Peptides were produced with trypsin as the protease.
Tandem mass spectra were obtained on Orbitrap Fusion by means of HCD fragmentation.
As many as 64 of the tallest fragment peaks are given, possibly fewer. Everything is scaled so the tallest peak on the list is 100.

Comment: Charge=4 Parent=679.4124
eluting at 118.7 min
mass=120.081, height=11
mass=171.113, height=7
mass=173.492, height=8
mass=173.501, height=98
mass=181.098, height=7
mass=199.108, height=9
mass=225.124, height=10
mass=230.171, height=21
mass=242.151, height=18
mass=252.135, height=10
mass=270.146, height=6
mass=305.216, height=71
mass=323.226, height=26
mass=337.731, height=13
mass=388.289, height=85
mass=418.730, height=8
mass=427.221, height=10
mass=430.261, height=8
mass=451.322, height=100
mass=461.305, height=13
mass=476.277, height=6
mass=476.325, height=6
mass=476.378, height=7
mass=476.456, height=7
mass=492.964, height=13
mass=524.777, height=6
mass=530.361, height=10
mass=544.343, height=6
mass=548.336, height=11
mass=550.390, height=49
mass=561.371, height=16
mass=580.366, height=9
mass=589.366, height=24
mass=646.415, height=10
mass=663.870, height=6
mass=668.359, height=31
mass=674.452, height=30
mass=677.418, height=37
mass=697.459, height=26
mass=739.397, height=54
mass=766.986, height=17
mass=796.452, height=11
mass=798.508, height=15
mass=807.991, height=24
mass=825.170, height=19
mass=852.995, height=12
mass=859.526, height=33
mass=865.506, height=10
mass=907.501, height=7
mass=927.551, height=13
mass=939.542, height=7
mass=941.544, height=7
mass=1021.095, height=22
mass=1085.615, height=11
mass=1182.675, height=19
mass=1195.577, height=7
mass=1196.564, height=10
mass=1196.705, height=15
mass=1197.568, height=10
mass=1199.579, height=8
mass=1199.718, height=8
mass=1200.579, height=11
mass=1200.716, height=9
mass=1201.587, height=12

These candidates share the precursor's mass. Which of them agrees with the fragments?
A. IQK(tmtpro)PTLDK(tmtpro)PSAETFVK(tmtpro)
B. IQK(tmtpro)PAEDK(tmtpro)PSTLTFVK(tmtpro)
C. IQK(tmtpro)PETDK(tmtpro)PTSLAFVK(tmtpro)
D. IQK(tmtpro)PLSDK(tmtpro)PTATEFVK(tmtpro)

A.

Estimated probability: 99%
Peak assignments: y1 = 451.32, y2 = 550.39, y3 = 697.46, y4 = 798.51, y5 = 927.55, y7 = 1085.62, y8 = 1182.68, y9^2 = 807.99, y10^2 = 865.51, y13^2 = 1021.10, y14^3 = 825.17, b2 = 242.15, b3 = 674.45, b3^2 = 337.73, b8^2 = 766.99, b2-NH3 = 225.12, int. PTLD = 427.22, int. PTLDK(tmtpro) = 859.53, F immonium = 120.08, tag ion = 305.22